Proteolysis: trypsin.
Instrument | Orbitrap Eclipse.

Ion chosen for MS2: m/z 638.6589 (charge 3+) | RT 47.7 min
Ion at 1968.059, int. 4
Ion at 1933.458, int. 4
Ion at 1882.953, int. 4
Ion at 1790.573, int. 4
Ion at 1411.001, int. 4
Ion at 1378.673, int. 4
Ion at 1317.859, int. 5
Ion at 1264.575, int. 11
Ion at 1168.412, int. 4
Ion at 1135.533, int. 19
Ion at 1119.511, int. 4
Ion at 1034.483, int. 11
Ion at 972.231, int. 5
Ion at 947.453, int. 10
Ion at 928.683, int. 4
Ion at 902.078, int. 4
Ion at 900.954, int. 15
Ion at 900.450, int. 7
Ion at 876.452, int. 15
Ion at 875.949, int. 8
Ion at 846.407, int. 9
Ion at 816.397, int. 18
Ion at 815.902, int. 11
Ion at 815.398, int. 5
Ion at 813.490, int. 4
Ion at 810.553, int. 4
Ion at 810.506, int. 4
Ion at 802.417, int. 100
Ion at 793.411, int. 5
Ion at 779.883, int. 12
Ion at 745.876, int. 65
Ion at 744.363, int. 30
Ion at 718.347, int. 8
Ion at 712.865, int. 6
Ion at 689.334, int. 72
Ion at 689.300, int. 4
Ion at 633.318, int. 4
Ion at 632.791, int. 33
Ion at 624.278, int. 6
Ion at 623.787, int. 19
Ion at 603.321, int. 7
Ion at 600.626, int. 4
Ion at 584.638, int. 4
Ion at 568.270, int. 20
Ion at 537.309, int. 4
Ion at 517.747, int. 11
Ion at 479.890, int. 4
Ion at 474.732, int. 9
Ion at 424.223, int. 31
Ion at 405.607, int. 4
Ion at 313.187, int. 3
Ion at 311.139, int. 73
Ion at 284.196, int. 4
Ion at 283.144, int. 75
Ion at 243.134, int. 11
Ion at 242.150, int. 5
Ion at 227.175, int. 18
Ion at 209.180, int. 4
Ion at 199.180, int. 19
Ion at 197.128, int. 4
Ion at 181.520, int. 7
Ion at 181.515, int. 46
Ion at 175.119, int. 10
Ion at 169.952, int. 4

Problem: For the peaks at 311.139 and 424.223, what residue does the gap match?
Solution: With a residue mass of 113.084, leucine or isoleucine (L/I) matches the gap of 113.084.

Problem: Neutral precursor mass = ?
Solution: 1912.955 Da, obtained as 3 × (m/z − 1.00728).

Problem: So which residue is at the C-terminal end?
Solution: Arginine (R).

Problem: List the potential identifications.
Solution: YFLLLETSTQDKNADR
Match probability: 0.99

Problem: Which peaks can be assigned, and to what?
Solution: [(175.119, "y1"), (199.180, "int LL-CO"), (227.175, "int LL"), (243.134, "int LE"), (283.144, "a2"), (311.139, "b2"), (424.223, "b3"), (517.747, "y9++"), (537.309, "b4"), (568.270, "y10++"), (603.321, "y5"), (623.787, "y11-H2O++"), (624.278, "y11-NH3++"), (632.791, "y11++"), (689.334, "y12++"), (718.347, "y6"), (745.876, "y13++"), (793.411, "y14-H2O++"), (802.417, "y14++"), (846.407, "y7"), (875.949, "y15++"), (876.452, "y15++ isotope"), (947.453, "y8"), (1034.483, "y9"), (1135.533, "y10"), (1264.575, "y11")]